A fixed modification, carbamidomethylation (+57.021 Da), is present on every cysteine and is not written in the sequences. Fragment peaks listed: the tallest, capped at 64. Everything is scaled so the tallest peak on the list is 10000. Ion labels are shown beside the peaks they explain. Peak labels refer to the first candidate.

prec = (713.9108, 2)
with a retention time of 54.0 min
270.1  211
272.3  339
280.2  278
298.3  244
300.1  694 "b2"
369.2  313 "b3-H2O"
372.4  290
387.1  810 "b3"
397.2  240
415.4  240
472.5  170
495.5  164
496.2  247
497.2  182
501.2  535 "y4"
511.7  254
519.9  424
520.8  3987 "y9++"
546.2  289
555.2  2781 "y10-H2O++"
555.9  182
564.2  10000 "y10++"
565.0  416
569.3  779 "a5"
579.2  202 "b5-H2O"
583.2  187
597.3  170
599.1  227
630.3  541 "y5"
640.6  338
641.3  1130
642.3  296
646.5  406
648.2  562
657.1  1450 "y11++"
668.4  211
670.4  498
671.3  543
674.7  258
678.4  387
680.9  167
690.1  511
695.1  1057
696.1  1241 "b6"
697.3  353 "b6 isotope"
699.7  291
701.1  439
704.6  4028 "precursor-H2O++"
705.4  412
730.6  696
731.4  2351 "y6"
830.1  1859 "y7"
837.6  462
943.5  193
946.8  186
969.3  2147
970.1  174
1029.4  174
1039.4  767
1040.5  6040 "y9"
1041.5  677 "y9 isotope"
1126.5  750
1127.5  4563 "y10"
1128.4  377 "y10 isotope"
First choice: IWSPLVTEEGK[Label:13C(6)]R[Label:13C(6)]
Match confidence: confident
Chemical formula: C52[13C]12H103N17O19; Monoisotopic mass: 1425.8019 Da; Explained intensity: 71%; Source protein: PDZ and LIM domain protein 1 (Pdlim1, O70400); Residues: 88-99; Organism: Mus musculus; Measured neutral mass: 1425.807 Da; Order not fixed by the main ion series: P4-L5, E9-R12

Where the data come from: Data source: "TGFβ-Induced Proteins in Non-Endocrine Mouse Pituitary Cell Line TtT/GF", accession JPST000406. Sample from Mus musculus. Conditions of this sample: strain: TtT/GF; material: cultured cells; silac mix: vehicle (light) and SB431542 TGFβ receptor I inhibitor (heavy); fraction: fraction 11. Cleavage enzyme: trypsin. Tandem mass spectra were obtained on LTQ Orbitrap. Expect fragment mass errors of up to 0.5 m/z.